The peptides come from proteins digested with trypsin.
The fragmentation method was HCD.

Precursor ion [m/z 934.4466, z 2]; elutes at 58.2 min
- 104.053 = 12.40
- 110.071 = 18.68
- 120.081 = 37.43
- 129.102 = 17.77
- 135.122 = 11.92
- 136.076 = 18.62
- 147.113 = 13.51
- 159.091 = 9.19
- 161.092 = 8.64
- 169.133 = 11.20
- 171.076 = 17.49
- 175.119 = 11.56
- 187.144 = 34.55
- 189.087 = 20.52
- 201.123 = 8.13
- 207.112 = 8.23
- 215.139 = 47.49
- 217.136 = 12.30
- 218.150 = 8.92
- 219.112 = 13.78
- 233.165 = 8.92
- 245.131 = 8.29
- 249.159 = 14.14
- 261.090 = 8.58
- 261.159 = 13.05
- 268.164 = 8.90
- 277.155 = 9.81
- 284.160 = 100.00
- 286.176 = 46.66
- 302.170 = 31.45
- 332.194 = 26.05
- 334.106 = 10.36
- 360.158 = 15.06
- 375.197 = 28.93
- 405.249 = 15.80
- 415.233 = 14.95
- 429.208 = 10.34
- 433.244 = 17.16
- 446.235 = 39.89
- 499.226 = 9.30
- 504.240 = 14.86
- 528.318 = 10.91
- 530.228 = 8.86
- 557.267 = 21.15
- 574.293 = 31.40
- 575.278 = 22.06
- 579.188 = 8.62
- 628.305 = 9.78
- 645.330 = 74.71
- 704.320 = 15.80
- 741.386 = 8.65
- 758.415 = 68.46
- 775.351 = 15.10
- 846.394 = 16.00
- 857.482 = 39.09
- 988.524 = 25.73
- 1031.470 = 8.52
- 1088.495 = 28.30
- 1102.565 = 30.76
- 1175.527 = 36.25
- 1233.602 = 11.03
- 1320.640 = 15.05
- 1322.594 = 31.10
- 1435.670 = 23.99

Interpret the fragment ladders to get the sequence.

Precursor m/z 934.4466, charge 2+, neutral mass 1866.879 Da.

y fragments, read from the C-terminus, starting with one water and one proton (19.018):
y1 147.113: +128.095 = K
y2 218.150: +71.037 = A
y3 332.194: +114.044 = N
y4 446.235: +114.041 = N
y5 574.293: +128.058 = Q
y6 645.330: +71.037 = A
y7 758.415: +113.085 = L/I
y8 857.482: +99.067 = V
y9 988.524: +131.042 = M
y10 1102.565: +114.041 = N
y11 1233.602: +131.037 = M
y12 1320.640: +87.038 = S
y13 1435.670: +115.030 = D
Step from the final y ion to the whole peptide (MH+): 432.22 = a gap, left open

Take a proton (1.007) as the start and read the b series from the N-terminus:
b2 189.087: +188.080 = a mass that would fit G + M, or S + T
b3 302.170: +113.083 = L/I

Given the precursor mass, the b ion at 302.170 and the y ion at 1435.670 break bonds that are 131.05 apart: M

What the steps support is {188.080}LMDSMNMVLAQNNAK; they leave the rest open. L stands for leucine or isoleucine, which have the same mass.

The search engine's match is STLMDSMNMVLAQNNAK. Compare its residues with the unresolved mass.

The gap of 188.080 is ST, calculated 188.080.
Calculated mass 1866.864 Da; observed 1866.879 Da.

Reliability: probable
Assigned peaks:
* 284.160 = b3-H2O
* 645.330 = y6
* 758.415 = y7
* 215.139 = int. TL
* 446.235 = y4
* 857.482 = y8
* 187.144 = int. TL-CO
* 302.170 = b3
* 574.293 = y5
* 1102.565 = y10
* 332.194 = y3
* 988.524 = y9
* 1435.670 = y13
* 557.267 = y5-NH3
* 189.087 = b2
* 129.102 = y1-H2O
* 171.076 = b2-H2O
* 775.351 = y14-NH3 2+
* 360.158 = int. LMD
* 1320.640 = y12
* 147.113 = y1
* 104.053 = imm. M
* 217.136 = int. LM-CO
* 1233.602 = y11
* 334.106 = int. MDS
* 429.208 = y4-NH3
* 628.305 = y6-NH3
* 218.150 = y2
* 530.228 = b5-H2O
* 741.386 = y7-NH3
* 161.092 = a2
* 245.131 = int. LM
* 201.123 = y2-NH3